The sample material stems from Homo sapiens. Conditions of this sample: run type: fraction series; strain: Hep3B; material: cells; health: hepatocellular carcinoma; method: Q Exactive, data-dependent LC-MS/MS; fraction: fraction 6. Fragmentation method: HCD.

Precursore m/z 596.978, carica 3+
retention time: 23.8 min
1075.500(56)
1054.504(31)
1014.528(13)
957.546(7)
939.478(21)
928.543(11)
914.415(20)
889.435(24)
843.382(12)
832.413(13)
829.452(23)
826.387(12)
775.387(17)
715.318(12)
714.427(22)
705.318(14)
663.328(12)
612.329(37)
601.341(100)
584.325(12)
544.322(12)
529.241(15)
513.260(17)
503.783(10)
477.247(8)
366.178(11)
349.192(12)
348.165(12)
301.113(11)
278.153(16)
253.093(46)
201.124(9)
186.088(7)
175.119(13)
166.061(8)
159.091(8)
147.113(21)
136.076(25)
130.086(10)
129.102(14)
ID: RPC[Carbamidomethyl]VVYGGADIGQQIR (confidence 99%)
Modified residues: carbamidomethylation on C3 | Formula: C76H125N25O23S | Calculated mass: 1787.9101 Da | Matched intensity: 51% | Bond coverage: 10 of 15 | Residues the ladder does not order: R1-V4, Q13-I15
Peak labels: imm(Y) at 136.076, y1 at 175.119, GQ internal at 186.088, GGAD internal at 301.113, b4 at 513.260, y4 at 544.322, y5 at 601.341, b5 at 612.329, y6 at 714.427, b6 at 775.387, y7 at 829.452, b7 at 832.413, b8 at 889.435, y10 at 1014.528, b10 at 1075.500
Likely interfering peptide: HDLYWQAMK (2+), giving y1 at 147.113, b2 at 253.093, y2 at 278.153, y3 at 349.192, b3 at 366.178, y4 at 477.247, b4 at 529.241, y5 at 663.328, b5 at 715.318, y6 at 826.387, b6 at 843.382, b7 at 914.415, y7 at 939.478, y8 at 1054.504